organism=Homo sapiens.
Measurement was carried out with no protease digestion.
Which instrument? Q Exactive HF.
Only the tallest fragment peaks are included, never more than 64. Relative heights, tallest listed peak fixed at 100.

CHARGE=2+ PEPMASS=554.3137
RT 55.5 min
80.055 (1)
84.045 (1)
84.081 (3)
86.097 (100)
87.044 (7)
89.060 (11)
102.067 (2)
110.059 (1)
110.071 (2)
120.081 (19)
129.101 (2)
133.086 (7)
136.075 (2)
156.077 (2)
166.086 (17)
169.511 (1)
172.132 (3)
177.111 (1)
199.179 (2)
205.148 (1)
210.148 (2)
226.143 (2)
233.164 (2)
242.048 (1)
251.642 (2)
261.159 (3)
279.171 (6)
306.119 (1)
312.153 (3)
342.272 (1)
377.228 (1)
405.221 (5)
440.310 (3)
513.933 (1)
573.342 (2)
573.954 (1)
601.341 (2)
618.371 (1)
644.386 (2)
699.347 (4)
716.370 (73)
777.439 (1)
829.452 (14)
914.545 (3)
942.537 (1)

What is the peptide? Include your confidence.
RTFPVDILF
Posterior probability: 99%
Not ruled out: nothing close

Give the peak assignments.
86.097: imm(L/I) | 716.370: b6 | 120.081: imm(F) | 166.086: y1 | 829.452: b7 | 279.171: y2 | 405.221: b3 | 699.347: b6-NH3 | 312.153: internal PVD | 914.545: a8 | 261.159: y2-H2O | 251.642: b4^2 | 601.341: b5 | 377.228: a3 | 942.537: b8

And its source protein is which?
Pre-mRNA-splicing factor ATP-dependent RNA helicase PRP16 (DHX38, Q92620), residues 707 to 715.

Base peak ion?
Peak m/z 86.097 -> imm(L/I): the immonium ion of leucine or isoleucine.

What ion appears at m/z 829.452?
The ion observed at m/z 829.452 is b7. It represents the first 7 residues (RTFPVDI), charge 1+.

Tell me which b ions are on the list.
b3, b4, b5, b6, b7 and b8.